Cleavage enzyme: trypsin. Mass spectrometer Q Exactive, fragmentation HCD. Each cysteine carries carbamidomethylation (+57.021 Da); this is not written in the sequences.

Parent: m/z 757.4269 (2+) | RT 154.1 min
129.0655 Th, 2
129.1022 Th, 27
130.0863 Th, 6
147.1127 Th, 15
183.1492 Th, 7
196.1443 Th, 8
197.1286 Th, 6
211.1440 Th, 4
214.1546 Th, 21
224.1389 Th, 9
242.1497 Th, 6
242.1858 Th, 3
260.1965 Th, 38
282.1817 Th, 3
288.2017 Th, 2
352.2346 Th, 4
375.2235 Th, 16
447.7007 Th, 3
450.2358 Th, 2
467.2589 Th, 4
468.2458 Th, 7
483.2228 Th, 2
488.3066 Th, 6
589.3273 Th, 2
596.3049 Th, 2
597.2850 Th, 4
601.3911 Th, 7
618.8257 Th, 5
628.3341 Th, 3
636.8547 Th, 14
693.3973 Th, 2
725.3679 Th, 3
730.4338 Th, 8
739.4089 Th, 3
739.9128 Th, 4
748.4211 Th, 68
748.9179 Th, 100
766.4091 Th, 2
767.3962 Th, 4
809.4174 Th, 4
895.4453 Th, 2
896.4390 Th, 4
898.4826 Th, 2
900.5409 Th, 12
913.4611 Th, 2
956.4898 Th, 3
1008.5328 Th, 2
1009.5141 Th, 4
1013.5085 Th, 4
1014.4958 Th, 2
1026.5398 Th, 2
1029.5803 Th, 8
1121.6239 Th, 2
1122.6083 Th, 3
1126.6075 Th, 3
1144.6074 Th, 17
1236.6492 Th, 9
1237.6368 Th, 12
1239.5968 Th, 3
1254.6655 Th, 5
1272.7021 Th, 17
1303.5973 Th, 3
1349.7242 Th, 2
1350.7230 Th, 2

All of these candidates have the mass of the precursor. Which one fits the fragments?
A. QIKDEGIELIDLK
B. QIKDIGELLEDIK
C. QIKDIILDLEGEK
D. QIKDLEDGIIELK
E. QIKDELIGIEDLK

Selected: A, QIKDEGIELIDLK. The b and y ions that match come to 16 for A, 11 for B, 7 for C, 10 for D and 11 for E.

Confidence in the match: near certain
Annotated peaks: 748.9179: p-NH3++, 748.4211: p-H2O++, 260.1965: y_2, 129.1022: y_1-H2O, 214.1546: a_2, 1272.7021: y_11, 1144.6074: y_10, 375.2235: y_3, 147.1127: y_1, 636.8547: y_11++, 900.5409: y_8, 1237.6368: b_11-NH3, 1236.6492: b_11-H2O, 224.1389: b_2-H2O, 1029.5803: y_9, 730.4338: y_6, 468.2458: b_4-NH3, 601.3911: y_5, 242.1497: b_2, 488.3066: y_4, 130.0863: y_1-NH3, 618.8257: b_11-H2O++, 1254.6655: b_11, 1009.5141: b_9-NH3, 597.2850: b_5-NH3, 896.4390: b_8-NH3, 467.2589: b_4-H2O, 767.3962: b_7-NH3, 352.2346: b_3-H2O, 242.1858: y_2-H2O, 1122.6083: b_10-NH3, 1126.6075: y_10-H2O, 693.3973: y_12++, 1008.5328: b_9-H2O, 913.4611: b_8, 596.3049: b_5-H2O, 1121.6239: b_10-H2O, 766.4091: b_7-H2O, 1350.7230: b_12-NH3, 1026.5398: b_9, 895.4453: b_8-H2O, 1349.7242: b_12-H2O